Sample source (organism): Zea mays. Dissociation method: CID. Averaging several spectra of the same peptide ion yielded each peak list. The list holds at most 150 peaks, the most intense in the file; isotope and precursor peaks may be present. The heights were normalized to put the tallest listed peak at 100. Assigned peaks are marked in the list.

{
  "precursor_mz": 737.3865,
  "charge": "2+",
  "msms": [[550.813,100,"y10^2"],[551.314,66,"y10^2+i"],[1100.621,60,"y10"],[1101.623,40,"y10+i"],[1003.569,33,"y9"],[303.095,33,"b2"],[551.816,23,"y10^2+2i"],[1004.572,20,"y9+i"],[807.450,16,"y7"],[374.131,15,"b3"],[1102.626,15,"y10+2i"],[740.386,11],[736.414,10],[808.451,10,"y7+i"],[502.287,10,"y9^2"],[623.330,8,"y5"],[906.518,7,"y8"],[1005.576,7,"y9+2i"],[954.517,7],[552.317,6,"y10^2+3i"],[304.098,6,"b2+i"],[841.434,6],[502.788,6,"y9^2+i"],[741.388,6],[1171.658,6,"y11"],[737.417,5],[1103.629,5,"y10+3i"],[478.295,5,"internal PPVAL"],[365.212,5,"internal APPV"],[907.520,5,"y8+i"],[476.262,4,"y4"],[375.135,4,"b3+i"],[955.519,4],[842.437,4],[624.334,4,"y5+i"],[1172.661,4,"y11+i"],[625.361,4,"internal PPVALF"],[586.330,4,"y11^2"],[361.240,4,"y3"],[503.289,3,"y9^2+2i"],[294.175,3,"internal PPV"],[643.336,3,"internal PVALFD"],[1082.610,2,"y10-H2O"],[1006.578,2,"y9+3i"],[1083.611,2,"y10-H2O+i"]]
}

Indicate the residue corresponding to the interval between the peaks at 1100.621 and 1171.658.
Here the gap is 71.037, a match for alanine (A) with its residue mass of 71.037.

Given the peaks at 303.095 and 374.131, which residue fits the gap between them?
That is a gap of 71.036, so it matches alanine (A) (residue mass 71.037).

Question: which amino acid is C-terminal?
K (lysine).

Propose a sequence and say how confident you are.
#1 [+42.0106]-MEAPPVALFDTLK (99%)

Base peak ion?
m/z 550.813 is y10^2: the last 10 residues (PPVALFDTLK), charge 2+.